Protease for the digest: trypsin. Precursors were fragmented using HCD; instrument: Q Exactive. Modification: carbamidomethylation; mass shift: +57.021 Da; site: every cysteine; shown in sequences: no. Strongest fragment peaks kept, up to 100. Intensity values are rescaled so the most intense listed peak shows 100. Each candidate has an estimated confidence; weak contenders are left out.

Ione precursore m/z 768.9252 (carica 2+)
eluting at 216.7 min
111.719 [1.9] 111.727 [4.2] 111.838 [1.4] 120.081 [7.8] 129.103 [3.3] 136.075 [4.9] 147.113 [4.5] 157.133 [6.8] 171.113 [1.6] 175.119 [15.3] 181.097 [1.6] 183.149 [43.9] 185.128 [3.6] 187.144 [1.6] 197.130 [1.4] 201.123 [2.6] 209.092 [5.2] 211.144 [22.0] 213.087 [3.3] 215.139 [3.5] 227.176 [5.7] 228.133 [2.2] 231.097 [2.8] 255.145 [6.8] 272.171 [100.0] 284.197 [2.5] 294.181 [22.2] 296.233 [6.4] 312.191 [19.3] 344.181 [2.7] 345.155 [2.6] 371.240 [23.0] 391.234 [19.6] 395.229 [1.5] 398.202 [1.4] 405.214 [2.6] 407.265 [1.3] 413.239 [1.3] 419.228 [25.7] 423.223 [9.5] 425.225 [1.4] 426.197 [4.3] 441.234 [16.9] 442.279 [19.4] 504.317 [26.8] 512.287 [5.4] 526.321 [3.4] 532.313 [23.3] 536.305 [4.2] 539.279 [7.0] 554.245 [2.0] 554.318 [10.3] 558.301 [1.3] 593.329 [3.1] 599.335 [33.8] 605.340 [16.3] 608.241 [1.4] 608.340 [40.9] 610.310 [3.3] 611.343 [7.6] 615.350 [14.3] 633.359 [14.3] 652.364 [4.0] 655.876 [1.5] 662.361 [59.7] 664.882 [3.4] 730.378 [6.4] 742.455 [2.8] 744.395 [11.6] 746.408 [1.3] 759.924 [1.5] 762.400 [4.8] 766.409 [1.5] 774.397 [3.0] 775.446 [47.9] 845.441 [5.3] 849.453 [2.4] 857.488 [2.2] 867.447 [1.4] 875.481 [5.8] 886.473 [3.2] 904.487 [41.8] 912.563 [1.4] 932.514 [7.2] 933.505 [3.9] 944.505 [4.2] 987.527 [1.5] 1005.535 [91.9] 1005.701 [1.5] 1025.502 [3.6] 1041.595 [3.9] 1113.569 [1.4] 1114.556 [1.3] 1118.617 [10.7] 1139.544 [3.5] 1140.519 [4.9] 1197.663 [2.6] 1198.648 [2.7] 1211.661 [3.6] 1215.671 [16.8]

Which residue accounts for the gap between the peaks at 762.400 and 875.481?
The spacing of 113.081 matches leucine or isoleucine (L/I), whose residue mass is 113.084.

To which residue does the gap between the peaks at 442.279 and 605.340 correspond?
A residue mass of 163.063, that of tyrosine (Y), matches the observed gap of 163.061.

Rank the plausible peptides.
[-17.0265]-QPIPLTELGYAVPR
Assignment confidence: very strong
Alternative assignments: nothing close

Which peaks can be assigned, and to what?
- y1, 175.119
- y2, 272.171
- y3, 371.240
- y4, 442.279
- y5, 605.340
- y6, 662.361
- y7, 775.446
- y8, 904.487
- y9, 1005.535
- y10, 1118.617
- y11, 1215.671
- y11 2+, 608.340
- y12 2+, 664.882
- b2, 209.092
- b4, 419.228
- b5, 532.313
- b6, 633.359
- b7, 762.400
- b8, 875.481
- b9, 932.514
- y2-NH3, 255.145
- y8-H2O, 886.473
- y9-H2O, 987.527
- y11-H2O, 1197.663
- y11-NH3, 1198.648
- y11-H2O 2+, 599.335
- y12-H2O 2+, 655.876
- b6-H2O, 615.350
- b7-H2O, 744.395
- a2, 181.097
- a3, 294.181
- a4, 391.234
- a5, 504.317
- precursor-H2O 2+, 759.924
- internal-LG, 171.113
- internal-PI-CO, 183.149
- internal-LT-CO, 187.144
- internal-VP, 197.130
- internal-PI, 211.144
- internal-TE-H2O, 213.087
- internal-LT, 215.139
- internal-TE, 231.097
- internal-PLT, 312.191
- internal-LTE, 344.181
- internal-LGYA, 405.214
- internal-PLTE, 441.234
- internal-PLTEL, 554.318
- internal-PLTELG, 611.343
- Y immonium, 136.075

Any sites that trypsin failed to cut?
Zero.